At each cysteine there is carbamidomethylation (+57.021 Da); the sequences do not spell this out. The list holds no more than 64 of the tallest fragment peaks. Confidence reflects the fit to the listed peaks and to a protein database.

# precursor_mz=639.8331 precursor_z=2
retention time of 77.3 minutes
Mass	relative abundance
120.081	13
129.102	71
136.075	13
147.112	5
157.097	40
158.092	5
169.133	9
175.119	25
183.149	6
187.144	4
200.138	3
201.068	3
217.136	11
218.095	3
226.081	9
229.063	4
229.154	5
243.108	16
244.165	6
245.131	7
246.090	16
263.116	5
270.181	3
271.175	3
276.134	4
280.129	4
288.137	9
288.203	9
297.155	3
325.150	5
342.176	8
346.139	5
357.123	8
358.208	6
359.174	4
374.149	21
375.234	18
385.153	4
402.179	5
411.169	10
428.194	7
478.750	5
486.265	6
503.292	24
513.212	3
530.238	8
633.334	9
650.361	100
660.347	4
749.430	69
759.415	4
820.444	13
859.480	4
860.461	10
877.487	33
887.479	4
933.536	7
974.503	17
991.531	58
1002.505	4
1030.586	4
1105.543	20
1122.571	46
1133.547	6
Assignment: [+43.0058]-IMNQVFQSLR (0.99)
Modified residues: carbamylation on the N-terminus
Calculated monoisotopic mass: 1277.6550 Da
Precursor mass error: -2.7 ppm
Intensity explained: 78%
Protein match: FK506-binding protein 15 (FKBP15, Q5T1M5)
Protein positions: 890-899
Organism: Homo sapiens
Fragment assignments: 120.081: imm(F); 129.102: a1; 157.097: b1; 158.092: y1-NH3; 175.119: y1; 218.095: int. MN-CO; 243.108: int. NQ; 246.090: int. MN; 271.175: y2-NH3; 276.134: int. FQ; 288.137: b2; 288.203: y2; 342.176: int. NQV; 358.208: y3-NH3; 374.149: int. MNQ; 375.234: y3; 385.153: b3-NH3; 402.179: b3; 486.265: y4-NH3; 503.292: y4; 513.212: b4-NH3; 530.238: b4; 633.334: y5-NH3; 650.361: y5; 749.430: y6; 859.480: y7-H2O; 860.461: y7-NH3; 877.487: y7; 974.503: y8-NH3; 991.531: y8; 1105.543: y9-NH3; 1122.571: y9

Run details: Biological source: Homo sapiens. The sample: clinical group: histologically normal; time: adult; material: monocytes; extract: basic reversed-phase peptide fractionation; method: basic reversed-phase fractionation, LTQ Orbitrap Elite; fraction: 06. Digested with trypsin. Fragmentation used: HCD.